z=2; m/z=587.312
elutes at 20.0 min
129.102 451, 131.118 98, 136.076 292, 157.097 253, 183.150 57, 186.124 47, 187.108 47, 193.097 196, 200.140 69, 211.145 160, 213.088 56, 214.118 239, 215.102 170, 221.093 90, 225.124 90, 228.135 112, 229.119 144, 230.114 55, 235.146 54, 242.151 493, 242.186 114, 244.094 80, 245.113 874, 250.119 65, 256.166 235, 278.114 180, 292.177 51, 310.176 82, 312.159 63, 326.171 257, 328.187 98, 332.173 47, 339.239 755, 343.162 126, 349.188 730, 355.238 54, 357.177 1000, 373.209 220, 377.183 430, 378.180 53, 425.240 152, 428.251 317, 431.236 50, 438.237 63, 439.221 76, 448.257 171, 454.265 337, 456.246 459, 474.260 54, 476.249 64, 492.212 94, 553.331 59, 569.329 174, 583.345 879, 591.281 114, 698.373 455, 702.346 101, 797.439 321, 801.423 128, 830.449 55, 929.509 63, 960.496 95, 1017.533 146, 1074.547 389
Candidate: VGGYVDPLKPE (almost certain)
Modified residues: none; Monoisotopic mass: 1172.6077 Da; Explained intensity: 70%; Bonds covered: 8 of 10; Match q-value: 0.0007
Ion assignments: 245.113 y2 +PE, 373.209 y3 +K, 583.345 y5 +PL, 292.177 y5 2+, 698.373 y6 +D, 797.439 y7 +V, 960.496 y8 +Y, 1017.533 y9 +G, 1074.547 y10 +G, 157.097 b2 +VG, 214.118 b3 +G, 377.183 b4 +Y, 476.249 b5 +V, 591.281 b6 +D, 801.423 b8 +PL, 929.509 b9 +K, 456.246 b9-H2O 2+, 129.102 a2, 186.124 a3, 349.188 a4, 448.257 a5, 183.150 PL-CO internal, 187.108 VD-CO internal, 193.097 GY-CO internal, 211.145 PL internal, 213.088 DP internal, 215.102 VD internal, 221.093 GY internal, 242.186 LK internal, 278.114 GGY internal, 326.171 DPL internal, 339.239 PLK internal, 425.240 VDPL internal, 454.265 DPLK internal, 136.076 Imm-Y

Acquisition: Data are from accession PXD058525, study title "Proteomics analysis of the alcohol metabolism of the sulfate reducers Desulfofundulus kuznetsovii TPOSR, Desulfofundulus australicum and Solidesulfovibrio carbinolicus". Recorded for this sample: organism: Desulfofundulus kuznetsovii; strain: TPOSR; material: cells; genotype: wild type; treatment: electron donor: butanol; dose: 5 mM; medium: sulfate basal medium with cobalt and vitamin B12; time: mid-exponential phase; setting: 55 °C. Proteolytic enzyme: trypsin. Mass spectrometer: Orbitrap Exploris 480. Fragmentation method: HCD.